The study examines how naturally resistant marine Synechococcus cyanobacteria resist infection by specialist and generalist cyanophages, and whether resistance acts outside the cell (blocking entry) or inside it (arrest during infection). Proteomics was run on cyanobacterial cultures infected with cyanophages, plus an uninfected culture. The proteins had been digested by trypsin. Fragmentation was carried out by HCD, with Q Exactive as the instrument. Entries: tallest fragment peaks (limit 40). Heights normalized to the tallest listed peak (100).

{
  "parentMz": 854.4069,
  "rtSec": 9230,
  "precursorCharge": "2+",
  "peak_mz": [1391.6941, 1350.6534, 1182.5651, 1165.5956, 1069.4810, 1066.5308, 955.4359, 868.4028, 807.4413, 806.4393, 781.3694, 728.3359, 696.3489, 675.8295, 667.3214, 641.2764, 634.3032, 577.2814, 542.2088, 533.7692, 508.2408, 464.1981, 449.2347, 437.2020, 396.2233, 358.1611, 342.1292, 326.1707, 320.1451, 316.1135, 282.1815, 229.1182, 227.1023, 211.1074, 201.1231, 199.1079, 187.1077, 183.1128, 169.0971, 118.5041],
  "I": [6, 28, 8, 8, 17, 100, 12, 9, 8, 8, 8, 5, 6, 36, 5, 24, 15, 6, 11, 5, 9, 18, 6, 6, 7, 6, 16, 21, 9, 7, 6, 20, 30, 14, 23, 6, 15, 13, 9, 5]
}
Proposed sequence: EVEPALNSSFGLGSK[Carboxymethyl]D
Est. probability: 0.75
Competing matches: none
Fragment annotation: 169.0971 int. PA, 199.1079 int. EP-CO, 201.1231 a2, 211.1074 b2-H2O, 227.1023 int. EP, 229.1182 b2, 282.1815 int. PAL, 320.1451 y2, 326.1707 int. VEP, 358.1611 b3, 396.2233 int. PALN, 437.2020 b4-H2O, 464.1981 y4, 508.2408 b5-H2O, 577.2814 y5, 634.3032 y6, 667.3214 y13-NH3(2+), 675.8295 y13(2+), 781.3694 y7, 868.4028 y8, 955.4359 y9, 1069.4810 y10, 1182.5651 y11, 1350.6534 y13